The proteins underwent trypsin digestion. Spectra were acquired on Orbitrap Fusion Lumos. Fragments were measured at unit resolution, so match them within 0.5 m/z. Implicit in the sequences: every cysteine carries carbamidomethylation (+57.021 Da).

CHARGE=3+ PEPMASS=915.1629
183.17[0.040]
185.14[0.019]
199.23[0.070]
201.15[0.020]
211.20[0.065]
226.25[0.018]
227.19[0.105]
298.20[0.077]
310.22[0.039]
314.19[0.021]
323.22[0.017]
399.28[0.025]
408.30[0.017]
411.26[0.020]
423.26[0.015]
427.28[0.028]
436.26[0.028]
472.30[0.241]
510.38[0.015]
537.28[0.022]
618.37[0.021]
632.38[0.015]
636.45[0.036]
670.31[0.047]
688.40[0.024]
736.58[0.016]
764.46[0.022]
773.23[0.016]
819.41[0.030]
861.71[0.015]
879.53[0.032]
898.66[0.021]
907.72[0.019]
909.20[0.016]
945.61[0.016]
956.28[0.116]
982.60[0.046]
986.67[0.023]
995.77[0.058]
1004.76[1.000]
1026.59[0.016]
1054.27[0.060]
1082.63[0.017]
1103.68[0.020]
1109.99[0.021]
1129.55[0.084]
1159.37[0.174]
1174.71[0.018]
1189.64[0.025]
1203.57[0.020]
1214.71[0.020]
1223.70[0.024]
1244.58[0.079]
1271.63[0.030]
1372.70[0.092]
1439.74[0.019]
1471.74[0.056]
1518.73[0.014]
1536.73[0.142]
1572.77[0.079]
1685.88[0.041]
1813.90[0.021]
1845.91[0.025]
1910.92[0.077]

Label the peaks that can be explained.
472.30,y4
688.40,y6
819.41,y7
982.60,y8
1129.55,y9
1244.58,y10
1372.70,y11
1471.74,y12
1572.77,y13
1685.88,y14
1813.90,y15
1910.92,y16
956.28,y16 2+
1004.76,y17 2+
1054.27,y18 2+
1159.37,y20 2+
1223.70,y21 2+
227.19,b2
298.20,b3
427.28,b4
898.66,y15-H2O 2+
1214.71,y21-H2O 2+
199.23,a2
399.28,a4

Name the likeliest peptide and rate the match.
LLAEPLVPPQLTVKDFYMTDPISR
Conf.: confident
Lower-ranked matches: n/a

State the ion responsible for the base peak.
Peak at m/z 1004.76, assigned y17 2+: the last 17 residues (PPQLTVKDFYMTDPISR), charge 2+.

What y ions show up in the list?
y4, y6, y7, y8, y9, y10, y11, y12, y13, y14, y15, y16, y17, y18, y20 and y21.

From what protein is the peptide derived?
NADH-ubiquinone oxidoreductase 75 kDa subunit, mitochondrial (NDUFS1, A0ABM5EMY0), residues 680 to 703.

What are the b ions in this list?
b2, b3 and b4.